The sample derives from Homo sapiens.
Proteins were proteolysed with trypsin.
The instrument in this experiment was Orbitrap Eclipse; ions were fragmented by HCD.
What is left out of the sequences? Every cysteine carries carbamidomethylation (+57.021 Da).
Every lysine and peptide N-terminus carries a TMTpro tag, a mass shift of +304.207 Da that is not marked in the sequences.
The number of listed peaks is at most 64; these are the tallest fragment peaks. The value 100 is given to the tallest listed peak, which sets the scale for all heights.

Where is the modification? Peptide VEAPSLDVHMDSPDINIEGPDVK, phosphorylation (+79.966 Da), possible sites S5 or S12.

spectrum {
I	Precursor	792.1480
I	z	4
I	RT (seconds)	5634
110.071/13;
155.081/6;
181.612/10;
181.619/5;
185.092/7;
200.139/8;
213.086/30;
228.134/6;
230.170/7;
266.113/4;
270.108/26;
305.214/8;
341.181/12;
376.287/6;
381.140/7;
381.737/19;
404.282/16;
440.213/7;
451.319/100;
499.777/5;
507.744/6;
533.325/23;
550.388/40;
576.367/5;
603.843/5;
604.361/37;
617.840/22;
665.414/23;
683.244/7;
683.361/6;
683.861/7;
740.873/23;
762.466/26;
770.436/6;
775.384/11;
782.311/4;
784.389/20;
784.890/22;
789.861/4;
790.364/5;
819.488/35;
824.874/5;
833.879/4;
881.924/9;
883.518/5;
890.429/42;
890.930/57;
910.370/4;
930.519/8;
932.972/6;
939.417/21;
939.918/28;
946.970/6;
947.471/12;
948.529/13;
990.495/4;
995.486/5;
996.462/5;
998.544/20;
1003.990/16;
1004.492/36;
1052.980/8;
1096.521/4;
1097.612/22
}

Position of the modification: S5. Written out: VEAPS(+79.97)LDVHMDSPDINIEGPDVK. Looking at b11^2+ at 789.861 and b7 at 1096.521, the match is with S5, not with S12.

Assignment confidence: almost certain
Assignments: imm. H 110.071, internal GP 155.081, internal SP 185.092, internal IN-CO 200.139, internal PD 213.086, internal IN 228.134, internal GPD 270.108, cleaved tag 305.214, a1 376.287, y4^2+ 381.737, b1 404.282, internal PDIN 440.213, y1 451.319, b2 533.325, y2 550.388, a3 576.367, b3 604.361, b9-H3PO4^2+ 617.840, y3 665.414, b10-H3PO4^2+ 683.361, b10-H3PO4^2+ M+1 683.861, b11-H3PO4^2+ 740.873, y4 762.466, b5-H3PO4 770.436, b12-H3PO4^2+ 784.389, b12-H3PO4^2+ M+1 784.890, b11^2+ 789.861, b11^2+ M+1 790.364, y5 819.488, b6-H3PO4 883.518, b14-H3PO4^2+ 890.429, b14-H3PO4^2+ M+1 890.930, y6-H2O 930.519, b14^2+ 939.417, b14^2+ M+1 939.918, b15-H3PO4^2+ 946.970, b15-H3PO4^2+ M+1 947.471, y6 948.529, b7-H3PO4 998.544, b16-H3PO4^2+ 1003.990, b16-H3PO4^2+ M+1 1004.492, b16^2+ 1052.980, b7 1096.521, b8-H3PO4 1097.612